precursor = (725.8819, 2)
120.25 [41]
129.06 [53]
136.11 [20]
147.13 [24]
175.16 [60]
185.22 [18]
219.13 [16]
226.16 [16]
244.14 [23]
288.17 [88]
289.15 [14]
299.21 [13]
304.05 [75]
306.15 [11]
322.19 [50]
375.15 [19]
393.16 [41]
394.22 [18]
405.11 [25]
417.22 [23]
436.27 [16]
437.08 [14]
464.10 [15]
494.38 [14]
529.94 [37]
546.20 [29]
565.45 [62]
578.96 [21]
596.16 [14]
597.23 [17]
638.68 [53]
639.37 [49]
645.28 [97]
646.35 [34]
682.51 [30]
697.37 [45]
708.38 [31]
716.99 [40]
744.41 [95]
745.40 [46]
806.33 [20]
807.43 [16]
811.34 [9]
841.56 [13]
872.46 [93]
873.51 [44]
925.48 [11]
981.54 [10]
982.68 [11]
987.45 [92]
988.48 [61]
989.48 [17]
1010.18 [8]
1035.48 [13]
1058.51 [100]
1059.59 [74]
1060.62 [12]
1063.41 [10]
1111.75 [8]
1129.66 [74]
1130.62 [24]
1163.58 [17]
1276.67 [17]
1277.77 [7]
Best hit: SSFAADKVVEEIR
Conf.: almost certain, 99%
Elemental formula: C63H103N17O22
Monoisotopic mass: 1449.7464 Da
Explained intensity: 72%
Backbone bonds with an ion: 10 of 12
Observed mass: 1449.749 Da
Order not shown by the fragments: S2-F3, I12-R13
Peak labels:
120.25  F immonium
147.13  a2
175.16  y1 or b2
288.17  y2
304.05  b3-18
322.19  b3
375.15  b4-18
393.16  b4
417.22  y3
436.27  a5
464.10  b5
494.38  y8^2
529.94  y9^2
546.20  y4
565.45  y10^2
645.28  y5
646.35  y5 iso1
682.51  y12^2
716.99  parent-18^2
744.41  y6
745.40  y6 iso1
806.33  b8
872.46  y7
873.51  y7 iso1
987.45  y8
988.48  y8 iso1
1058.51  y9
1059.59  y9 iso1
1129.66  y10
1130.62  y10 iso1
1163.58  b11
1276.67  y11 or b12

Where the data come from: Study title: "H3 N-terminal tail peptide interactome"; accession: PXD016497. Biological source: Xenopus laevis. Experimental condition: material: egg extract; extract: biotinylated H3.3 N-terminal tail peptide pull-down, streptavidin beads. Proteins were proteolysed with trypsin. Spectra were acquired by HCD fragmentation; the instrument was Orbitrap Fusion. Expect fragment mass errors of up to 0.5 m/z.